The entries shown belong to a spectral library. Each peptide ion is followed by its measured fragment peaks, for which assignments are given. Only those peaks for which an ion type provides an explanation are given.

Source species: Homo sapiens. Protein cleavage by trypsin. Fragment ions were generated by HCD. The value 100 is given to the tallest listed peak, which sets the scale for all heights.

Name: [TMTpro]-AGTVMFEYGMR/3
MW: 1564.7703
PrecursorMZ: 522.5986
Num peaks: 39
112.0869 4 imm. R-NH3
120.0806 100 imm. F
136.0754 18 imm. Y
158.0921 12 y1-NH3
161.0740 5 internal-GM-CO
175.1187 28 y1
189.0692 3 internal-GM
221.0917 3 internal-YG
249.1231 12 internal-FE-CO
251.1210 17 internal-MF-CO
277.1180 13 internal-FE
279.1155 6 internal-MF
289.1327 7 y2-NH3
305.2149 7 cleaved tag
306.1593 3 y2
332.1242 2 internal-EYG-H2O
346.1538 11 y3-NH3
348.2575 3 a1
350.1340 3 internal-EYG
363.1806 21 y3
376.2525 19 b1
408.1584 4 internal-MFE
433.2738 23 b2
506.3263 21 a3
509.2164 12 y4-NH3
516.3107 37 b3-H2O
526.2429 60 y4
534.3210 100 b3
605.3944 21 a4
615.3791 16 b4-H2O
633.3893 79 b4
637.2742 9 y5-H2O
638.2648 4 y5-NH3
655.2849 49 y5
736.4349 4 a5
764.4296 27 b5
785.3288 2 y6-NH3
802.3528 65 y6
933.3930 29 y7
Confidence: high

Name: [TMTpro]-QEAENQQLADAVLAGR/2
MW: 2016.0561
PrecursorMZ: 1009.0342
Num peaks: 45
112.0869 2 imm. R-NH3
158.0920 4 y1-NH3
175.1185 12 y1
215.1132 3 y2-NH3
232.1398 6 y2
284.1960 3 internal-AVL
286.1520 4 y3-NH3
303.1768 8 y3
305.2148 6 cleaved tag
399.2345 3 y4-NH3
405.2784 7 a1
416.2604 10 y4
433.2735 23 b1
515.3286 5 y5
534.3207 5 a2
562.3155 20 b2
586.3648 100 y6
605.3576 3 a3
633.3522 14 b3
684.3714 3 y7-NH3
701.3918 8 y7
734.4012 4 a4
762.3942 16 b4
772.4282 10 y8
876.4373 11 b5
885.5116 11 y9
996.5487 3 y10-NH3
1000.0254 3 precursor-H2O++
1000.5232 12 precursor-NH3++
1004.4954 11 b6
1013.5692 8 y10
1124.6053 3 y11-NH3
1132.5513 9 b7
1141.6274 6 y11
1238.6490 3 y12-NH3
1245.6362 5 b8
1255.6713 18 y12
1316.6760 3 b9
1384.7118 8 y13
1414.6732 3 b10-NH3
1431.7010 7 b10
1455.7495 16 y14
1502.7413 3 b11
1566.7749 3 y15-H2O
1584.7900 14 y15
Confidence: high

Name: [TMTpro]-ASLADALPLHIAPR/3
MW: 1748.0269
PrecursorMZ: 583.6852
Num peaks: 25
110.0714 77 imm. H
158.0926 8 y1-NH3
175.1190 38 y1
187.0714 15 internal-AD
223.1551 8 internal-LH-CO
251.1505 9 internal-LH
255.1449 8 y2-NH3
272.1720 13 y2
297.1793 30 y5++
305.2157 31 cleaved tag
343.2093 19 y3
348.2028 15 internal-PLH
376.2535 16 b1
402.2482 9 y7++
456.2927 28 y4
463.2860 27 b2
532.3219 11 internal-PLHIA
576.3695 43 b3
593.3513 31 y5
647.4066 16 b4
706.4356 14 y6
762.4329 90 b5
803.4876 100 y7
833.4706 56 b6
946.5524 12 b7
Confidence: high